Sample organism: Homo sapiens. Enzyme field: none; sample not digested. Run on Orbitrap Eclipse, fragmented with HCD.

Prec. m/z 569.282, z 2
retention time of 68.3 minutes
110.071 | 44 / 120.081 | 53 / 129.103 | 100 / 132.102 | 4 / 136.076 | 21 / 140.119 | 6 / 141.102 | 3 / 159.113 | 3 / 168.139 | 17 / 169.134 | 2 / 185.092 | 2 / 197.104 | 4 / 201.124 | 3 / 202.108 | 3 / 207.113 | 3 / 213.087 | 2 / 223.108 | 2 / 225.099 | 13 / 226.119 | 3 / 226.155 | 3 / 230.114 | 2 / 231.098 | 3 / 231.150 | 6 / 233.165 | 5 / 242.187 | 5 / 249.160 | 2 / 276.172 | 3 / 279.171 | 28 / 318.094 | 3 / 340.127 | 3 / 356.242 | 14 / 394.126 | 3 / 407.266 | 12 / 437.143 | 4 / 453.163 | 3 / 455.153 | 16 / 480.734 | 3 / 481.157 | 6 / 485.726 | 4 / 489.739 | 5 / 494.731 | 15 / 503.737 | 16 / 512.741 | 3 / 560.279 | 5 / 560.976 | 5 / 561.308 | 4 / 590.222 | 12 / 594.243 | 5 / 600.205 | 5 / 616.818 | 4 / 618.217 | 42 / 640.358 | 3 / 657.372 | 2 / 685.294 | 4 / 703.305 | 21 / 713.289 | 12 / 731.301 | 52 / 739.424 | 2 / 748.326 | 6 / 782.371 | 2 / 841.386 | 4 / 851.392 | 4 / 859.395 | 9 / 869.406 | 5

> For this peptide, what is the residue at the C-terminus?
Leucine or isoleucine, written L/I.

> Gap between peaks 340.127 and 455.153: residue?
Gap: 115.026 | Match: aspartate (D) | Residue mass: 115.027

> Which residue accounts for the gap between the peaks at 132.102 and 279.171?
The spacing of 147.069 matches phenylalanine (F), whose residue mass is 147.068.

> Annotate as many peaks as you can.
m/z 132.102: y1 +L
m/z 279.171: y2 +F
m/z 407.266: y3 +K
m/z 225.099: b2 +HS
m/z 340.127: b3 +D
m/z 455.153: b4 +D
m/z 618.217: b5 +Y
m/z 731.301: b6 +I
m/z 859.395: b7 +K
m/z 503.737: b8^2 +F
m/z 437.143: b4-H2O
m/z 600.205: b5-H2O
m/z 713.289: b6-H2O
m/z 841.386: b7-H2O
m/z 494.731: b8-H2O^2
m/z 197.104: a2
m/z 590.222: a5
m/z 703.305: a6
m/z 560.279: precursor-H2O^2
m/z 242.187: internal IK
m/z 276.172: internal KF
m/z 318.094: internal SDD
m/z 394.126: internal DDY
m/z 481.157: internal SDDY
m/z 110.071: imm(H)
m/z 120.081: imm(F)
m/z 136.076: imm(Y)

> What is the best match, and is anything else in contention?
HSDDYIKFL [99%]

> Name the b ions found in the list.
b2, b3, b4, b5, b6, b7 and b8.

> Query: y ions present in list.
y1, y2 and y3.